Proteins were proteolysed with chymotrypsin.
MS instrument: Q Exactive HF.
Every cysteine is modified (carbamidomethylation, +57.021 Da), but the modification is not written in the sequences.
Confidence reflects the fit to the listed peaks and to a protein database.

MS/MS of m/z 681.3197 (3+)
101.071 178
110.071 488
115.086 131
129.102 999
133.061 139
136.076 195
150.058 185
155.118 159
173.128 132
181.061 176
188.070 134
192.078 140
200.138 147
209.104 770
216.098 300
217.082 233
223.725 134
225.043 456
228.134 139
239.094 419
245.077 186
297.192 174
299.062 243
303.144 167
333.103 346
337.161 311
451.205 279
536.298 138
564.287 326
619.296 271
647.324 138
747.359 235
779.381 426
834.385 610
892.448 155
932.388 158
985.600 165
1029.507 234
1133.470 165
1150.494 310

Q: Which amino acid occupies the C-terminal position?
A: Methionine, i.e. M.

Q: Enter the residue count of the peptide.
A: Residue count: 18.

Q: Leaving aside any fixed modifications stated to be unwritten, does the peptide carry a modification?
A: No, nothing to report.

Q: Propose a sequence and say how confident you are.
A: {"AHQNITNINSDSQGRQQM": "very strong"}

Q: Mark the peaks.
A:
mz,ion
150.058,y(1)
619.296,y(5)
747.359,y(6)
834.385,y(7)
1150.494,y(10)
209.104,b(2)
337.161,b(3)
451.205,b(4)
564.287,b(5)
779.381,b(7)
892.448,b(8)
932.388,y(8)-NH3
1133.470,y(10)-NH3
647.324,b(6)-H2O
200.138,internal-NI-CO
216.098,internal-TN
228.134,internal-NI
101.071,immonium Q
110.071,immonium H

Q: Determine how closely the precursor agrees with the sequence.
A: Calculation gives m/z 681.3205, hence an error of -1.1 ppm.

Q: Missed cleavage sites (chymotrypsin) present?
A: No.

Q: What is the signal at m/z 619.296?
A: That peak, m/z 619.296, is y(5): the last 5 residues (GRQQM), charge 1+.

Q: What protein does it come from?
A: Outer membrane porin F (oprF, P13794), residues 117 to 134.